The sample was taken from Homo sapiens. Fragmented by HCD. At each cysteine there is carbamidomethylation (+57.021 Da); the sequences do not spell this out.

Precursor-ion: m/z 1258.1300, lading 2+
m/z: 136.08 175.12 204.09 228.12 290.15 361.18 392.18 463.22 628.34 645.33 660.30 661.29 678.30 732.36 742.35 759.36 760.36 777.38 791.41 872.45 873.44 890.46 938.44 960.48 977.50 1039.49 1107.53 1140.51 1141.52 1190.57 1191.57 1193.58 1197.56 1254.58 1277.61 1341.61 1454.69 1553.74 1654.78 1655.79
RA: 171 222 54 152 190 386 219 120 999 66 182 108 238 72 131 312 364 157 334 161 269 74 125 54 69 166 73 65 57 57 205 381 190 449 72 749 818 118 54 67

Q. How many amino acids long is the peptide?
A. A total of 23 residues.

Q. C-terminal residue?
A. Arginine, written R.

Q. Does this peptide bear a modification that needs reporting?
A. Yes, it bears oxidation on M16.

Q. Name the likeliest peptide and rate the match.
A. RKDLYANTVLSGGTTM(+15.99)YPGIADR
How sure: confident
Alternatives: nothing close

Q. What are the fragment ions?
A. 175.12 y1+; 290.15 y2+; 361.18 y3+; 628.34 y6+; 791.41 y7+; 938.44 y8+; 1039.49 y9+; 1197.56 y11+; 1254.58 y12+; 1341.61 y13+; 1454.69 y14+; 1553.74 y15+; 777.38 y15++; 1190.57 y12-CH4SO+; 1277.61 y13-CH4SO+; 1107.53 y21-NH3++; 392.18 internal DLY; 463.22 internal DLYA; 136.08 Y immonium

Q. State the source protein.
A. Actin, cytoplasmic 2 (ACTG1, P63261), residues 290 to 312; it is shared, with other genes numbering 1.

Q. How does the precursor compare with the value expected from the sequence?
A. Expected m/z 1258.1341; deviation -3.3 ppm.